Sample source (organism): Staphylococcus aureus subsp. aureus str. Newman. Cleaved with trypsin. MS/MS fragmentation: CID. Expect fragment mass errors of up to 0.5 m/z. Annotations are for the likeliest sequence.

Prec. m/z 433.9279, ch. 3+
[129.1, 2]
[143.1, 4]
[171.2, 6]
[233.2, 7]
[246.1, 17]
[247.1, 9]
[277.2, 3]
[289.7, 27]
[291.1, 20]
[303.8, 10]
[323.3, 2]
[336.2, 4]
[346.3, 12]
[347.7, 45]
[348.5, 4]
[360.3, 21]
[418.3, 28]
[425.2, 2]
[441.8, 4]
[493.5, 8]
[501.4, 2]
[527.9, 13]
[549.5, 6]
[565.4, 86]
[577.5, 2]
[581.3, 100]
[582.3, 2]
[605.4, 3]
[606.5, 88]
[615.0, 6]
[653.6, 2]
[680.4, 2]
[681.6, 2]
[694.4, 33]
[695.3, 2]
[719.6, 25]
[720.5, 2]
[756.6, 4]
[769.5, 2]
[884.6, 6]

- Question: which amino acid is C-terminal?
  It is lysine (K).

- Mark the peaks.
  y_2 +VK	246.1
y_4 +GD	418.3
y_5 +Y	581.3
y_5(2+)	291.1
y_6 +I	694.4
y_6(2+)	347.7
y_9(2+) +PPI	501.4
y_10(2+) +K	565.4
y_11(2+) +V	615.0
b_2 +AV	171.2
b_5 +KPP	493.5
b_6 +I	606.5
b_6(2+)	303.8
b_7 +I	719.6
b_7(2+)	360.3
b_8(2+) +Y	441.8
b_10(2+) +GD	527.9
y_1-18	129.1
a_2	143.1
y_5 13C	582.3
y_6 13C	695.3
b_7 13C	720.5

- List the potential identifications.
  1. AVKPPIIYGDVK	99%

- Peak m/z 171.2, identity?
  The identity of the m/z 171.2 peak is b_2: the first 2 residues (AV), charge 1+.

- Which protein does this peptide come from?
  5-methyltetrahydropteroyltriglutamate--homocysteine methyltransferase (metE, A6QE38), residues 505 to 516.

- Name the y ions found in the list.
  y2, y4, y5, y6, y9, y10 and y11.

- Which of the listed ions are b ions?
  b2, b5, b6, b7, b8 and b10.